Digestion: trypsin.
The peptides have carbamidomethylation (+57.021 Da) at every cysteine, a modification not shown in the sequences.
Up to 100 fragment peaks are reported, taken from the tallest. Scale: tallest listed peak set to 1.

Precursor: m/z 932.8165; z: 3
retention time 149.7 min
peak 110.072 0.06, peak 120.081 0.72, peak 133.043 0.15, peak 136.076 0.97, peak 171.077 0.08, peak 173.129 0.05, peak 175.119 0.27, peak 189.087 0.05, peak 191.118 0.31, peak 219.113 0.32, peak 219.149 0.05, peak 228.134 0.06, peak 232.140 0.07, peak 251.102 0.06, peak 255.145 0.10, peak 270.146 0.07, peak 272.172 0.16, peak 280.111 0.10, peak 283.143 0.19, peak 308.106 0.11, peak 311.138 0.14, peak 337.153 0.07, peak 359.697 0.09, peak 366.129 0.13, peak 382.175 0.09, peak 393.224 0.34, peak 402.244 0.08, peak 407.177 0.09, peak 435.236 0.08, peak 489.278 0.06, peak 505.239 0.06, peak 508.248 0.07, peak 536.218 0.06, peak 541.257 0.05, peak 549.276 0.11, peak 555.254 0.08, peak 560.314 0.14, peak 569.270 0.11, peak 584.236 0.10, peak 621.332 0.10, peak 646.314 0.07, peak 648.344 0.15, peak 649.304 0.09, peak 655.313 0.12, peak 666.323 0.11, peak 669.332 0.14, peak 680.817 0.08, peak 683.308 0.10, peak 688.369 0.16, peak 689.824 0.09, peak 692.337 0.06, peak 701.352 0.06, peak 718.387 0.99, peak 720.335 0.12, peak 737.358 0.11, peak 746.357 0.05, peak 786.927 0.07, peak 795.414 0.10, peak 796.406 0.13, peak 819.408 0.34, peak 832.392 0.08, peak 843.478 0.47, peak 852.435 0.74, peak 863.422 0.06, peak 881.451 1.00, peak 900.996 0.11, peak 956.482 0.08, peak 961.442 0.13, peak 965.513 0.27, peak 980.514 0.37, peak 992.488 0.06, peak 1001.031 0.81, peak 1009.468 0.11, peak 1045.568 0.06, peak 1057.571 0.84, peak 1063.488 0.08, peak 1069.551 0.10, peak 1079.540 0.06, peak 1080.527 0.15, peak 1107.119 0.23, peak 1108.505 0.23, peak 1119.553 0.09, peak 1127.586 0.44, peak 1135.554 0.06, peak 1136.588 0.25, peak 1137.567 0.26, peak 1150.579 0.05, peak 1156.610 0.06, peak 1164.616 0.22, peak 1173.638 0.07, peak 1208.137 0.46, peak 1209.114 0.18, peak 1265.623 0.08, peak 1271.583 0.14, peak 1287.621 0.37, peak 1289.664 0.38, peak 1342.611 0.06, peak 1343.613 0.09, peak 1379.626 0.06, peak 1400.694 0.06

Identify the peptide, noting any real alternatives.
- AFYSDVIAEDLRSGVQILMQASGLGR: 99%

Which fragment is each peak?
* 175.119 = y1
* 232.140 = y2
* 402.244 = y4
* 489.278 = y5
* 560.314 = y6
* 688.369 = y7
* 819.408 = y8
* 1173.638 = y11
* 786.927 = y15^2+
* 843.478 = y16^2+
* 900.996 = y17^2+
* 965.513 = y18^2+
* 1001.031 = y19^2+
* 1057.571 = y20^2+
* 1164.616 = y22^2+
* 1208.137 = y23^2+
* 1289.664 = y24^2+
* 219.113 = b2
* 382.175 = b3
* 584.236 = b5
* 683.308 = b6
* 1156.610 = y11-17
* 980.514 = b18-18^2+
* 191.118 = a2
* 228.134 = internal VQ
* 251.102 = internal YS
* 283.143 = internal FY-28
* 311.138 = internal FY
* 366.129 = internal YSD
* 120.081 = F immonium
* 136.076 = Y immonium
Likely interfering peptide: FGDIHVYEFYASTEGNIGFVNYPR, charge 3, m/z 932.44; its peaks: y2 272.172, y3 435.236, y4 549.276, y5 648.344, b6 669.332, y6 795.414, b7 832.392, y7 852.435, b8 961.442, b9 1108.505, y10 1136.588, y11 1265.623, b11 1342.611